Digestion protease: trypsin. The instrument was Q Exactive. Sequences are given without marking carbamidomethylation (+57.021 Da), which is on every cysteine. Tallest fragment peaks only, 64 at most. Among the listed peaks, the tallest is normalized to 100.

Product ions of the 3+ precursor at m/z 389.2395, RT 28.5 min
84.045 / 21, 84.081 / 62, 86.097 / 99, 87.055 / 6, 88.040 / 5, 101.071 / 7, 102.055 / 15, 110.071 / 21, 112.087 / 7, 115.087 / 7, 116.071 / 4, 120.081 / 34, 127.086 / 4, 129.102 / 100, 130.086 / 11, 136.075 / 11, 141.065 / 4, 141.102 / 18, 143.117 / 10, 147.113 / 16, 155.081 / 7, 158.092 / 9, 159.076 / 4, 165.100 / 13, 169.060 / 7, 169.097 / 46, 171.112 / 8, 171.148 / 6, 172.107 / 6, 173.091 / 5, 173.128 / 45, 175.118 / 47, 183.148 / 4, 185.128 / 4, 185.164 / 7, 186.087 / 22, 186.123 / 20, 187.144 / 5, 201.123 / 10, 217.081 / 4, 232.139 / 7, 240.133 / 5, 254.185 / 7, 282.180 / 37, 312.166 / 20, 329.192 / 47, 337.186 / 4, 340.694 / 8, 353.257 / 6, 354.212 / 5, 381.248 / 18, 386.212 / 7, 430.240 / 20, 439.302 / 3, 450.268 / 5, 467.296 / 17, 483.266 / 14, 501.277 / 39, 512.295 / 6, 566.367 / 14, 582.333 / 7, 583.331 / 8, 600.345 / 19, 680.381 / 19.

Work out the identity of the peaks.
imm L/I at 86.097, imm K-NH3 at 84.081, y1 at 175.118, y3 at 329.192, b2-NH3 at 169.097, y5 at 501.277, int PAI at 282.180, y4 at 430.240, b2 at 186.123, y3-NH3 at 312.166, y6 at 600.345, int PAIV at 381.248, b5 at 467.296, b6 at 566.367, y5-H2O at 483.266, y3 2+ at 165.100, int VA-CO at 143.117, y1-NH3 at 158.092, int VA at 171.112, y6-H2O at 582.333, y2 at 232.139, imm R-NH3 at 112.087, int PG at 155.081, int AT at 173.091, b4 at 354.212, b5-NH3 at 450.268, int PG-CO at 127.086, b4-NH3 at 337.186, int AI at 185.128, a5 at 439.302

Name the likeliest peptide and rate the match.
GKPAIVVATPGR
Estimated confidence: 99%

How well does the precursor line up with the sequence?
Error -1.0 ppm vs. calculated m/z 389.2399.

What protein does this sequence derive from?
RNA helicase (PANT1444_LOCUS19049, A0A7S0NDS6), residues 166 to 177.

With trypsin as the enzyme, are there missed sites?
No.